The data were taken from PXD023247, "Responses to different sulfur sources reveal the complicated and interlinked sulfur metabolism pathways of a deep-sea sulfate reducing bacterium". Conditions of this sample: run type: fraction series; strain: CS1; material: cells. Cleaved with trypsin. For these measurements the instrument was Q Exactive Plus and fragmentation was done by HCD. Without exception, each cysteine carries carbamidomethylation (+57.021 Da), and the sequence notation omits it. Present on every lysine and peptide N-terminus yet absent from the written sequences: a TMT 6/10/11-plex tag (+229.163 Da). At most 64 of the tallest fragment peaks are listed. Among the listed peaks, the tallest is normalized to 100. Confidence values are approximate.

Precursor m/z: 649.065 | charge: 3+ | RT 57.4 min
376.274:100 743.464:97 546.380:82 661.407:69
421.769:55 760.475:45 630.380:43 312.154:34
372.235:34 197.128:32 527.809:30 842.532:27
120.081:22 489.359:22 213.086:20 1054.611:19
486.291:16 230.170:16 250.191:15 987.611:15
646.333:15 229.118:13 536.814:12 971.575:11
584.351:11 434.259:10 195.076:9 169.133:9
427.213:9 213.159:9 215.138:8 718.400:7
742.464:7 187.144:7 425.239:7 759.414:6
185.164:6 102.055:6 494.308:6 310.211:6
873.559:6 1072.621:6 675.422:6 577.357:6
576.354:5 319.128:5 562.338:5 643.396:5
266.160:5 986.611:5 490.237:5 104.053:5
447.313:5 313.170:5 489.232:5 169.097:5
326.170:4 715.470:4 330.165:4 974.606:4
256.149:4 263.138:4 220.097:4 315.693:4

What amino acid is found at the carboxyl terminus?
It is lysine (K).

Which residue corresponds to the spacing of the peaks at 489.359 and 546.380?
For a gap of 57.021, the match is glycine (G), with residue mass 57.021.

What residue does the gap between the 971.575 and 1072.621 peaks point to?
The separation is 101.046, consistent with threonine (T) at residue mass 101.048.

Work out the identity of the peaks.
y1 376.274 | y2 489.359 | y3 546.380 | y4 661.407 | y5 760.475 | y6 873.559 | y7 974.606 | b2 434.259 | b4 630.380 | b5 743.464 | b6 842.532 | b7 971.575 | b8 1072.621 | y4-H2O 643.396 | b8-H2O 1054.611 | a5 715.470 | internal-PV-CO 169.133 | internal-VL-CO 185.164 | internal-TL-CO 187.144 | internal-PV 197.128 | internal-VL 213.159 | internal-TL 215.138 | internal-VE 229.118 | internal-PVL 310.211 | internal-VET-H2O 312.154 | internal-VET 330.165 | immonium E 102.055 | immonium F 120.081 | whole tag 230.170

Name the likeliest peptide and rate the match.
GFPVLVETLVN[+0.9840]GIK
ID confidence: 0.99
Close rivals: none

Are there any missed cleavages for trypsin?
Zero.

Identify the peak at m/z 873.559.
m/z 873.559 is assigned as y6, that is, the last 6 residues (LVNGIK), charge 1+.